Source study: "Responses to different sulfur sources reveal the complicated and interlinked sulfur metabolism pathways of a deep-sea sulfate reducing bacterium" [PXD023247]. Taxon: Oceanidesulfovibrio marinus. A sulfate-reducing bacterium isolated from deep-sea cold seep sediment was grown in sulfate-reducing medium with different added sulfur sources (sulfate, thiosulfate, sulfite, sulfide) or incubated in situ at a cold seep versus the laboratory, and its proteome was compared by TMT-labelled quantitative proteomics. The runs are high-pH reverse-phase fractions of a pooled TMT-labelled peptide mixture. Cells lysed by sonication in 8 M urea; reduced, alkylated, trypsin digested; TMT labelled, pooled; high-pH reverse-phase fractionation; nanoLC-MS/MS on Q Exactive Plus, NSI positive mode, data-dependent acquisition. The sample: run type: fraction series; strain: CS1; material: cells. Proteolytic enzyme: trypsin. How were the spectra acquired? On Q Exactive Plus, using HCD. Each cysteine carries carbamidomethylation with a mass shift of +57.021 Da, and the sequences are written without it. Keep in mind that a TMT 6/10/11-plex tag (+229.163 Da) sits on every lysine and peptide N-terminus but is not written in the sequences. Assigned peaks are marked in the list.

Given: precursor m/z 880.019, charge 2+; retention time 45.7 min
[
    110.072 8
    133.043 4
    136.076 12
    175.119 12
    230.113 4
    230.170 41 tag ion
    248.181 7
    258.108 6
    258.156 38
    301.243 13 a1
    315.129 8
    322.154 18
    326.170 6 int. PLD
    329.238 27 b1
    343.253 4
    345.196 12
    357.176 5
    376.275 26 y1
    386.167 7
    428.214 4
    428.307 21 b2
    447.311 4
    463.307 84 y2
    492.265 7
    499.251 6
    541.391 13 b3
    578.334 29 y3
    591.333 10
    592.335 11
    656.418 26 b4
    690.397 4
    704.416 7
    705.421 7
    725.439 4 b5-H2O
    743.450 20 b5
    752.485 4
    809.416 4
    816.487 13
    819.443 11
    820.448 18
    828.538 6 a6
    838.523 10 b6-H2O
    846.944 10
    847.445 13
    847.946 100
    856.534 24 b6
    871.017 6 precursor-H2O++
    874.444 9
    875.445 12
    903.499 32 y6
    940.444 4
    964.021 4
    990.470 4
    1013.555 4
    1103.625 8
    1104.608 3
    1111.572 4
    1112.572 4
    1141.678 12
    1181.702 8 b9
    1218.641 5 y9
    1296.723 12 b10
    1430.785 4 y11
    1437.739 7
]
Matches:
  VVIDSIPLDN(deam)SK | near certain, 99%
Mods: deamidation on N10
Calculated mass: 1758.0181 Da
Matched intensity: 48%
Bonds covered: 9 of 11
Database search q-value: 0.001
Order not fixed by the main ion series: P7-D9